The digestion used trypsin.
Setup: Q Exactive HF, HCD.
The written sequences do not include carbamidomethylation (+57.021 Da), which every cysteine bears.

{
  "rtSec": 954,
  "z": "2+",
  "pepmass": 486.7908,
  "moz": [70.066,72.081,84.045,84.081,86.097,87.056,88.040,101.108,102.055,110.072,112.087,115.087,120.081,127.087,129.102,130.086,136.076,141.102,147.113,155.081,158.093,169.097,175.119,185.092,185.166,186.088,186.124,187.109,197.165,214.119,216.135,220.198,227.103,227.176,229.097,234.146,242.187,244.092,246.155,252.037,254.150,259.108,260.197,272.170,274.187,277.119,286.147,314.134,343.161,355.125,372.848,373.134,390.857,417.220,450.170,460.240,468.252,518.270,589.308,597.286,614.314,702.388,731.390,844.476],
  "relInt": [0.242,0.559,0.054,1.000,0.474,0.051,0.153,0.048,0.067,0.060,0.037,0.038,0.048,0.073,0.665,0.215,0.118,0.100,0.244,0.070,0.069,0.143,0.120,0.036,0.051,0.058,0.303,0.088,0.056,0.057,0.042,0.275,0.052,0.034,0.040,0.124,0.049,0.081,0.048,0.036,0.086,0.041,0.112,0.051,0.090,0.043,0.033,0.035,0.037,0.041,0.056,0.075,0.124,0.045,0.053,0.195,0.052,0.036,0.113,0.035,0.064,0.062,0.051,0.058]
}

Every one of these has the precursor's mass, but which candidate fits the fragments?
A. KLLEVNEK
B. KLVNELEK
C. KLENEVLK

Answer: C, KLENEVLK. Looking at matched b and y ions, we get 4 for A, 4 for B and 6 for C.

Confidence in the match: confident, 99%
Ion assignments:
ion	m/z
immonium V	72.081
immonium E-H2O	84.045
immonium K-NH3	84.081
immonium L/I	86.097
immonium N	87.056
a1	101.108
immonium E	102.055
y1-H2O	129.102
y1-NH3	130.086
y1	147.113
b2	242.187
y2	260.197
NEV internal	343.161
ENE-H2O internal	355.125
ENE internal	373.134
b5-NH3	597.286
b5	614.314
y6	731.390
y7	844.476